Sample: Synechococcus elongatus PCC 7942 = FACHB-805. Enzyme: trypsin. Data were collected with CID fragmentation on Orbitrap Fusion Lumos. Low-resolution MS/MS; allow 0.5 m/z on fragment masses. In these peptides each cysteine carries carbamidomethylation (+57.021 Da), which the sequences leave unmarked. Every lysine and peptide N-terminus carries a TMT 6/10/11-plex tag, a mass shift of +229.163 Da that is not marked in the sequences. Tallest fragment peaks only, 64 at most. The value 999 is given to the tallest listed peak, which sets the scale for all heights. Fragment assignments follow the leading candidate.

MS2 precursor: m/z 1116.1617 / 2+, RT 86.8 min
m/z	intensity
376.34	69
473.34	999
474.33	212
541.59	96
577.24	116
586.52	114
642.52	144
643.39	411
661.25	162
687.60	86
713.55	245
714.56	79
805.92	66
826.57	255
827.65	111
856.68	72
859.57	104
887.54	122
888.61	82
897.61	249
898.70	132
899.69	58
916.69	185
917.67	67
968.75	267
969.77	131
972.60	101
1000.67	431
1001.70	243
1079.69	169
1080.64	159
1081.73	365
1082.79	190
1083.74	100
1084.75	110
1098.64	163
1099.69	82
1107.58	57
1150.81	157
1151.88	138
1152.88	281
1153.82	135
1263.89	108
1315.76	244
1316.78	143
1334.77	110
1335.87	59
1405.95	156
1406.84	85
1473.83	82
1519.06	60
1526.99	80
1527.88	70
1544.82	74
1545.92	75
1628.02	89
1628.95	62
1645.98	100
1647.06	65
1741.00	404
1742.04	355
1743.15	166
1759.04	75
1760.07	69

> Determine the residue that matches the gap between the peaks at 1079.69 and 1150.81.
With a residue mass of 71.04, alanine (A) matches the gap of 71.12.

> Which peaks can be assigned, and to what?
376.34,y1
473.34,y2
474.33,y2 M+1
586.52,y3
642.52,b5
687.60,y4
713.55,b6
714.56,b6 M+1
826.57,b7
827.65,b7 M+1
859.57,y6
897.61,b8
916.69,y7
917.67,y7 M+1
968.75,b9
969.77,b9 M+1
1079.69,y8
1081.73,b10
1082.79,b10 M+1
1150.81,y9
1151.88,y9 M+1
1152.88,b11
1153.82,b11 M+1
1263.89,y10
1315.76,b12
1316.78,b12 M+1
1334.77,y11
1335.87,y11 M+1
1405.95,y12
1406.84,y12 M+1
1473.83,b14
1519.06,y13
1526.99,b15-H2O
1628.02,b16-H2O
1645.98,b16
1647.06,b16 M+1
1759.04,b17
1760.07,b17 M+1

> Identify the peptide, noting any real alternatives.
VGGAQAIAALAYGTATIPK, 99%

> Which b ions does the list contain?
b5, b6, b7, b8, b9, b10, b11, b12, b14, b16 and b17.

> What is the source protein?
Histidinol dehydrogenase (hisD, Q5MZ26, Synechococcus sp.), residues 188 to 206.

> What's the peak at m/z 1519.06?
The signal at m/z 1519.06 is annotated y13: the last 13 residues (IAALAYGTATIPK), charge 1+.

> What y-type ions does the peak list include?
y1, y2, y3, y4, y6, y7, y8, y9, y10, y11, y12 and y13.